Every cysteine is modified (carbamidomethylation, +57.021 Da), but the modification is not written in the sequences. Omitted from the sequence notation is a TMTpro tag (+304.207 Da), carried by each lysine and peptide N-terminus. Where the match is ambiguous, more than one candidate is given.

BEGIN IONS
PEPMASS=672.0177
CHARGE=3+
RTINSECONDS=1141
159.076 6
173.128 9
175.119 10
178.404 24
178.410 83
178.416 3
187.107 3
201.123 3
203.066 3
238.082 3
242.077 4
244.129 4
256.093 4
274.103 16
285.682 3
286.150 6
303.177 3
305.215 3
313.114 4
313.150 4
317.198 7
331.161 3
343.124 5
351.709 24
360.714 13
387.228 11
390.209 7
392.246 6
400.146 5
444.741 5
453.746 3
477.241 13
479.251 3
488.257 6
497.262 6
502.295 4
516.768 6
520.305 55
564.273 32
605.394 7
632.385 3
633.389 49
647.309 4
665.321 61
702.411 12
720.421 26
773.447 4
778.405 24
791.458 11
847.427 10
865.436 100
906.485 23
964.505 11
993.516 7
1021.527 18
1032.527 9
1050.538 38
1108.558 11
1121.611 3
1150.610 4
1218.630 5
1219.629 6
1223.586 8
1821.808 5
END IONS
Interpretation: SQISADSGVSLTSSSQR - confident, 99%
PTMs: only the fixed ones; Intensity explained: 73%; Cleavages seen: 16 of 16; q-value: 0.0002; Species: Homo sapiens; Neutral mass: 2013.031 Da; Residues whose order the peaks leave open: none
Fragment assignments:
- y1 +R, 175.12
- y2 +Q, 303.18
- y3 +S, 390.21
- y4 +S, 477.24
- y5 +S, 564.27
- y6 +T, 665.32
- y7 +L, 778.41
- y8 +S, 865.44
- y9 +V, 964.51
- y10 +G, 1021.53
- y11 +S, 1108.56
- y12 +D, 1223.59
- b1 +S, 392.25
- b2 +Q, 520.31
- b3 +I, 633.39
- b4 +S, 720.42
- b5 +A, 791.46
- b6 +D, 906.49
- b7 +S, 993.52
- b8 +G, 1050.54
- y2-NH3, 286.15
- y6-H2O, 647.31
- y8-H2O, 847.43
- b2-H2O, 502.30
- b4-H2O, 702.41
- b5-H2O, 773.45
- b8-H2O, 1032.53
- b10-H2O, 1218.63
- a3, 605.39
- internal SA, 159.08
- internal IS-CO, 173.13
- internal VS, 187.11
- internal IS, 201.12
- internal DS, 203.07
- internal SGV, 244.13
- internal SAD-H2O, 256.09
- internal SAD, 274.10
- internal SGVS, 331.16
- cleaved tag, 305.22
- b10-H2O isotope, 1219.63

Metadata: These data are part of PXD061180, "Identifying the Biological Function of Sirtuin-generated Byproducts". Organism of origin: Homo sapiens. Sample conditions: strain: HCT116; material: cell lysate; extract: soluble fraction after 48-58 °C heat gradient; multiplexed treatments: water control, O-acetyl-ADP-ribose, ADP-ribose, nicotinamide, NAD, AMP (1 mM each). Enzyme: trypsin. Recorded with HCD fragmentation (instrument: Orbitrap Fusion Lumos).